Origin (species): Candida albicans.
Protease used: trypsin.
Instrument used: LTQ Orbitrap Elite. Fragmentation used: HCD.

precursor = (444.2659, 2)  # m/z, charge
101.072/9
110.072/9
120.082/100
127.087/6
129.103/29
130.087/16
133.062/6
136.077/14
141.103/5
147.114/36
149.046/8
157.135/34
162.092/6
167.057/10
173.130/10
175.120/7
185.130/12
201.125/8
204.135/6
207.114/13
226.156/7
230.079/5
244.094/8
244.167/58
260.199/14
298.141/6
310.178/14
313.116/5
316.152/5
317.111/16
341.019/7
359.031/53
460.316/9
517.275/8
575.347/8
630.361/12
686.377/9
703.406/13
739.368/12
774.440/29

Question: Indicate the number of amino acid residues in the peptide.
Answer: Residues: 8.

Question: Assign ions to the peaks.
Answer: y1 147.114, y2 260.199, y4 460.316, y5 575.347, y6 703.406, y7 774.440, b2 185.130, y1-H2O 129.103, y1-NH3 130.087, y6-NH3 686.377, a2 157.135, DSL-H2O internal 298.141, DSL internal 316.152, Imm-Q 101.072

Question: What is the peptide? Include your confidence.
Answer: IAQDSLIK
Confidence: firm

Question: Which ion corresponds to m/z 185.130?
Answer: Peak m/z 185.130 -> b2: the first 2 residues (IA), charge 1+.